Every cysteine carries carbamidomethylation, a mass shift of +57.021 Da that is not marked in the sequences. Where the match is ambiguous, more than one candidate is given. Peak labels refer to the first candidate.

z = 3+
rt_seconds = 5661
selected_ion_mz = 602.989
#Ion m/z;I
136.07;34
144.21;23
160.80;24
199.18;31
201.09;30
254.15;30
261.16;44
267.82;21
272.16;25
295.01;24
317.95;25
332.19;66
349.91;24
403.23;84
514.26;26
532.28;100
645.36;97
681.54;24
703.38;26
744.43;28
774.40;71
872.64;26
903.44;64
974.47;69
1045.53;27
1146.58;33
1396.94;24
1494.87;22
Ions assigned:
261.16	y3
332.19	y4
403.23	y5
532.28	y6
645.36	y7
774.40	y8
903.44	y9
974.47	y10
1045.53	y11
1146.58	y12
514.26	y6-18
744.43	b7-18
199.18	a2
201.09	internal AE
272.16	internal LGT
136.07	immonium Y
Best candidate: LLGTIYTAAEEIEAAGGK (prob. 0.99)
Theoretical neutral mass: 1805.9411 Da
Matched intensity: 74%
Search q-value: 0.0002

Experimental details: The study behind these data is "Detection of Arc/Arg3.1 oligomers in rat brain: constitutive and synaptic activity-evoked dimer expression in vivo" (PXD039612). Sample source (organism): Rattus norvegicus. Proteolysis: trypsin. Instrument = Orbitrap Exploris 480; fragmentation = HCD.